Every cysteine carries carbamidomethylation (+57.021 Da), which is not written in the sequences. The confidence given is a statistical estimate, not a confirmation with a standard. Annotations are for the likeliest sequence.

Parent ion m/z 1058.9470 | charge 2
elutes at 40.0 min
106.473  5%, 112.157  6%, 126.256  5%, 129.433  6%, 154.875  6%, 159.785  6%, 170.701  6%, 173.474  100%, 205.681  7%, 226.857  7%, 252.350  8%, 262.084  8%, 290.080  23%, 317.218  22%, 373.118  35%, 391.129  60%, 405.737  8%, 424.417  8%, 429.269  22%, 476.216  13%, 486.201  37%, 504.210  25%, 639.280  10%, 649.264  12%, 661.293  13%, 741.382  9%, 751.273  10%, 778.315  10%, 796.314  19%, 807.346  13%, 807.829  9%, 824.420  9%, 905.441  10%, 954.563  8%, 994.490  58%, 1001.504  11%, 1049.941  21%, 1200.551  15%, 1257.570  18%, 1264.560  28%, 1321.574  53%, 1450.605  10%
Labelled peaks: 317.218 (y3), 905.441 (y8), 1264.560 (y11), 1321.574 (y12), 661.293 (y12++), 1450.605 (y13), 807.346 (y14++), 290.080 (b2), 391.129 (b3), 504.210 (b4), 796.314 (b6), 1200.551 (y11-CH4SO), 1257.570 (y12-CH4SO), 373.118 (b3-H2O), 486.201 (b4-H2O), 649.264 (b5-H2O), 778.315 (b6-H2O), 262.084 (a2), 476.216 (a4), 1049.941 (prec-H2O++)
Best match: CETLYEGPM(+15.99)DDECAIGIK 0.90
Modifications: oxidation on M9 | Precursor error: -0.2 ppm | Explained intensity: 58% | Protein match: Elongation factor 2 (eft2b, B6JXX7) | Organism: Schizosaccharomyces japonicus | Neutral mass: 2115.879 Da | Residues whose order the peaks leave open: C1-E2, P8-D10, D11-I15, G16-K18

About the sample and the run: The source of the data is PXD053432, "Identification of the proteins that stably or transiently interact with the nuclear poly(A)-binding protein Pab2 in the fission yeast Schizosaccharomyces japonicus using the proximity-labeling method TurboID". organism=Schizosaccharomyces japonicus. The study asks which proteins stably or transiently associate with the nuclear poly(A)-binding protein Pab2 in fission yeast Schizosaccharomyces japonicus, as part of work on Pab2's role in centromeric heterochromatin. Biotinylated proteins from a strain expressing Pab2-TurboID were compared with those from the untagged parental strain. Sample conditions: material: vegetative cells; genotype: Pab2-TurboID fusion; treatment: bait: Pab2-TurboID proximity labeling; extract: streptavidin enrichment of biotinylated proteins. Protein cleavage by trypsin. Which instrument and fragmentation? Orbitrap Fusion and HCD.